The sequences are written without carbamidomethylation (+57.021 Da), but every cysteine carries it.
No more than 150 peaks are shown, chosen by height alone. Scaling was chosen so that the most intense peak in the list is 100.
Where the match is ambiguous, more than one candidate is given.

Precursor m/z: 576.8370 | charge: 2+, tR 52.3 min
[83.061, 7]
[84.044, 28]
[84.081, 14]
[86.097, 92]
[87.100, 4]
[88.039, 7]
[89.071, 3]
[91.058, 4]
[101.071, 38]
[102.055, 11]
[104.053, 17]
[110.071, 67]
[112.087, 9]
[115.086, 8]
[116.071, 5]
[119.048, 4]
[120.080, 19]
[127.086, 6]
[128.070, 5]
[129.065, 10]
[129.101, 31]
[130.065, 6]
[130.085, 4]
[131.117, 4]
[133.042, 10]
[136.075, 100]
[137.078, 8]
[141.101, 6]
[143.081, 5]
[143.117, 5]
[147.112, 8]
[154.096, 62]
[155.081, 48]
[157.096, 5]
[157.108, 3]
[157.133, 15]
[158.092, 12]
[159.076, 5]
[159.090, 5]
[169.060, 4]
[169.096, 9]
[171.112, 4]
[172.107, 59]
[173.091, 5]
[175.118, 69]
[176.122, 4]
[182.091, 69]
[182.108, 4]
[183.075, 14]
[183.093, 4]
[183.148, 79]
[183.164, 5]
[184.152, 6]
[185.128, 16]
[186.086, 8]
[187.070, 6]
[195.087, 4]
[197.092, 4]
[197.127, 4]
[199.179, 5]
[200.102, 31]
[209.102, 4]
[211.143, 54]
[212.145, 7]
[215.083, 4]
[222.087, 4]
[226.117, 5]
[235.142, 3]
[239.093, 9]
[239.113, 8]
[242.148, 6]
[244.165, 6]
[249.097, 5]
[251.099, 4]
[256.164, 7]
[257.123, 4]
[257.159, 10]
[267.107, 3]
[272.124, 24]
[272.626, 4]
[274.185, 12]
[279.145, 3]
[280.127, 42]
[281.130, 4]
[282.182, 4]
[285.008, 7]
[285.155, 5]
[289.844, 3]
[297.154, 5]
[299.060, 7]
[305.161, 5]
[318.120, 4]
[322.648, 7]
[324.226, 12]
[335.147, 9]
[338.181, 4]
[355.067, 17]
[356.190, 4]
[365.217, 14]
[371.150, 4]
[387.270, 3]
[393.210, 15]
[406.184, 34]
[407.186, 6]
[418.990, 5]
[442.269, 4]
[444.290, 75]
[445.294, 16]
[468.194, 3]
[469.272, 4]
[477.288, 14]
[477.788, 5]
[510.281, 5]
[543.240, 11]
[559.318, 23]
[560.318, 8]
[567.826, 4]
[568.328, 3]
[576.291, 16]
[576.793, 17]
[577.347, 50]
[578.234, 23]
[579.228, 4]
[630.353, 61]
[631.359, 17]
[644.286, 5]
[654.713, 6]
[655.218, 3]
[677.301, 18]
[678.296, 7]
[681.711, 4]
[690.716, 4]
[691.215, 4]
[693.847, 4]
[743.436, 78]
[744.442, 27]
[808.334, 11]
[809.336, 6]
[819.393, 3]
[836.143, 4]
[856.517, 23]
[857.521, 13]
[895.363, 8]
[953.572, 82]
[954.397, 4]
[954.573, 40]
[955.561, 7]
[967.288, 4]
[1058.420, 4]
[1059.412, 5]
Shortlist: {"QAPLLADGIVR": "99%"}
Elemental formula: C51H89N15O15 | Calculated mass: 1151.6663 Da | Mass error: -5.9 ppm | Share of listed intensity explained: 56% | Backbone bonds with an ion: 9 of 10 | Source protein: Putative Response regulator, CheY like (Modular protein) (NITMOv2_2469, A0A0K2GE55) | Taxon: Nitrospira moscoviensis | Neutral mass: 1151.659 Da
Fragment annotation: 84.044 is immonium Q-NH3 | 86.097 is immonium L/I | 87.100 is immonium L/I M+1 | 88.039 is immonium D | 101.071 is a1 | 112.087 is immonium R-NH3 | 141.101 is int AP-CO | 143.117 is int GI-CO | 157.108 is y1-H2O | 157.133 is int LA-CO | 158.092 is y1-NH3 | 159.076 is int AD-CO | 169.096 is int AP | 171.112 is int GI | 172.107 is a2 | 175.118 is y1 | 176.122 is y1 M+1 | 182.091 is b2-H2O | 183.075 is b2-NH3 | 183.093 is b2-H2O M+1 | 183.148 is int PL-CO | 184.152 is int PL-CO M+1 | 185.128 is int LA | 187.070 is int AD | 200.102 is b2 | 211.143 is int PL | 212.145 is int PL M+1 | 257.159 is y2-NH3 | 274.185 is y2 | 279.145 is b3-H2O | 280.127 is b3-NH3 | 281.130 is b3-NH3 M+1 | 282.182 is int APL | 297.154 is b3 | 324.226 is int PLL | 387.270 is y3 | 393.210 is b4-NH3 | 444.290 is y4 | 445.294 is y4 M+1 | 477.288 is y9++ | 477.788 is y9++ M+1 | 559.318 is y5 | 560.318 is y5 M+1 | 567.826 is precursor-H2O++ | 568.328 is precursor-H2O++ M+1 | 630.353 is y6 | 631.359 is y6 M+1 | 743.436 is y7 | 744.442 is y7 M+1 | 856.517 is y8 | 857.521 is y8 M+1 | 953.572 is y9 | 954.573 is y9 M+1

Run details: The origin of the sample is Nitrospira moscoviensis. Sample conditions: run type: fraction series; strain: M-1; genome: NZ_CP011801.1; material: cells; medium: NOB mineral salts medium with nitrite; setting: membrane bioreactor, steady state; extract: soluble protein fraction, high pH reversed-phase fractionated; fraction: high pH fraction 4. Proteins were proteolysed with trypsin. The spectra were recorded on Q Exactive.